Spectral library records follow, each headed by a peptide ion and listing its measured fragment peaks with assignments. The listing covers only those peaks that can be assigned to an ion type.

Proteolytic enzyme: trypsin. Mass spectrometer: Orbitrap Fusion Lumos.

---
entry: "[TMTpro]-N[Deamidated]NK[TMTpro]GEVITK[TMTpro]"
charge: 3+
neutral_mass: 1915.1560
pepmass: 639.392
peaks:
  305.216: 234  # tag ion
  420.241: 1000  # b1
  451.321: 624  # y1
  483.795: 124  # b3(2+)
  534.287: 124  # b2
  552.367: 506  # y2
  576.829: 455  # b5(2+)
  626.367: 332  # b6(2+)
  665.454: 321  # y3
  682.908: 184  # b7(2+)
  733.427: 131  # b8(2+)
  740.460: 130  # y8-NH3(2+)
  748.968: 849  # y8(2+)
  764.521: 211  # y4
  950.586: 197  # y6
ID confidence: 98%

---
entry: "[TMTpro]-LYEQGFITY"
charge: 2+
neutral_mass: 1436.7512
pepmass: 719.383
peaks:
  120.080: 382  # imm. F
  182.080: 129  # y1
  215.138: 127  # int(IT)
  265.116: 29  # y2-H2O
  283.128: 299  # y2
  293.113: 32  # int(YE)
  305.213: 80  # tag ion
  333.155: 22  # int(QGF)
  362.204: 25  # int(FIT)
  390.302: 85  # a1
  418.297: 389  # b1
  419.228: 22  # int(GFIT)
  553.365: 32  # a2
  581.360: 417  # b2
  682.407: 73  # a3
  710.403: 424  # b3
  810.465: 56  # a4
  838.460: 271  # b4
  867.488: 35  # a5
  895.481: 1000  # b5
  1014.554: 300  # a6
  1042.549: 397  # b6
  1155.637: 35  # b7
ID confidence: 99%